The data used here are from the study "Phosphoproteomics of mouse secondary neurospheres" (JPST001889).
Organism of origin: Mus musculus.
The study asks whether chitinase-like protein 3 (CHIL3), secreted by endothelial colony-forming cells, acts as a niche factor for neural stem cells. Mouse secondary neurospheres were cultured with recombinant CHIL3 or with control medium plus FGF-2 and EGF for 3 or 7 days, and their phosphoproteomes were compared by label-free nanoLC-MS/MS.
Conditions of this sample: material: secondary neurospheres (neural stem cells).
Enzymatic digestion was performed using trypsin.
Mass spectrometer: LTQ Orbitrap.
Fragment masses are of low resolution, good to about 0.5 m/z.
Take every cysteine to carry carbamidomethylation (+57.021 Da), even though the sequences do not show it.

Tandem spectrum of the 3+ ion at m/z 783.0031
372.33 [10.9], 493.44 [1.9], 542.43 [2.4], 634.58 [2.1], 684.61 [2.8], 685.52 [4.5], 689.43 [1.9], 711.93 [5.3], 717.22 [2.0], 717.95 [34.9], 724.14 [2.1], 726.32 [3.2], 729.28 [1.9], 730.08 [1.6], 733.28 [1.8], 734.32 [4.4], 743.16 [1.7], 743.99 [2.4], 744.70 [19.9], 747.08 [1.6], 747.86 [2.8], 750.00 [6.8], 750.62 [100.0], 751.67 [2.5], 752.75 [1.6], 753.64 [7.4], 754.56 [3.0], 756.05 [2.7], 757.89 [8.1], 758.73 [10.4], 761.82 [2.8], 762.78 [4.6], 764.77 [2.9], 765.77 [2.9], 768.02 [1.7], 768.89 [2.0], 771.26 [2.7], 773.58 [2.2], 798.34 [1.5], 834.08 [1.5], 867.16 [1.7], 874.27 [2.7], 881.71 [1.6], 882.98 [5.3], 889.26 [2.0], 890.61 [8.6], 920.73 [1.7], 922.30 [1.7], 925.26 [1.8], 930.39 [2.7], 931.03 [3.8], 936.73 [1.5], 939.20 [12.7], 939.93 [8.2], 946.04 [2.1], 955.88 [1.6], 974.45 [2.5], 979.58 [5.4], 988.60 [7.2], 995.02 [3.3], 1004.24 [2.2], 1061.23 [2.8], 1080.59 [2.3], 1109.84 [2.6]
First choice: KIVETINS(+79.97)DS(+79.97)DS(+79.97)EFGIPKK
ID confidence: high
Modifications: phosphorylation on S8, phosphorylation on S10 and phosphorylation on S12
Molecular formula: C92H154N23O42P3
Theoretical neutral mass: 2345.9835 Da
Bonds covered: 4 of 18
Residues the ladder does not order: K1-I6, N7-D9, S10-F14, G15-I16, P17-K19
Explained peaks:
- y3, 372.33
- y5, 542.43
- b6, 684.61
- y12-H3PO4^2+, 726.32
- precursor-H3PO4^3+, 750.62
- b15-H3PO4^2+, 882.98
- y15-H3PO4^2+, 890.61
- y15^2+ or b16-H3PO4^2+, 939.20
- b9, 1080.59